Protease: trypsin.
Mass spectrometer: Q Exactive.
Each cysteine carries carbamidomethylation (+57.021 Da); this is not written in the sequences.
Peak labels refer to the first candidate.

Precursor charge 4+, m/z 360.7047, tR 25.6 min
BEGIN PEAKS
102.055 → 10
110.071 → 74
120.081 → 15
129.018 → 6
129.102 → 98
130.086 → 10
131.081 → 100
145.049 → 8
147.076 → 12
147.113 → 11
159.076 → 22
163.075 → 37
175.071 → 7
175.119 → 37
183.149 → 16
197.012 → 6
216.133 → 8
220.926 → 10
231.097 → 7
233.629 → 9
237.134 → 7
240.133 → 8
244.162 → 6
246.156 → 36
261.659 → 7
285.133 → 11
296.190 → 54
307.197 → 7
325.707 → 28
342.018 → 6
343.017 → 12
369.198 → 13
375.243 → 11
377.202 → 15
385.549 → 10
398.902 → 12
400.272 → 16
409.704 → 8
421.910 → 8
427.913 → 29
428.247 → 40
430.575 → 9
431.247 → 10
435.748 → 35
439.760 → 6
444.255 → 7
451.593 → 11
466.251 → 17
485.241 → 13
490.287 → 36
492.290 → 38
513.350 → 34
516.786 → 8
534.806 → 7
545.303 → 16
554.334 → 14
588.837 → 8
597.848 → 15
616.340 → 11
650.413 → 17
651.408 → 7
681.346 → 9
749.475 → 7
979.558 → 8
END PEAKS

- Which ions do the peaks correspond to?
  147.113: y1 +K, 244.162: y2 +P, 513.350: y4 +IR, 650.413: y5 +H, 325.707: y5++, 749.475: y6 +V, 375.243: y6++, 439.760: y7++ +E, 979.558: y8 +T, 490.287: y8++, 554.334: y9++ +K, 597.848: y10++ +S, 398.902: y10+++, 427.913: y11+++ +S, 451.593: y12+++ +A, 159.076: b2 +SA, 129.102: y1-H2O, 130.086: y1-NH3, 431.247: y7-NH3++, 588.837: y10-H2O++, 131.081: a2, 147.076: internal SS-CO, 175.071: internal SS, 216.133: internal SK, 231.097: internal TE, 237.134: internal VH, 102.055: immonium E, 110.071: immonium H, 428.247: y11+++ iso1

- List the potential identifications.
  SASSKTEVHIRPK (confidence 99%)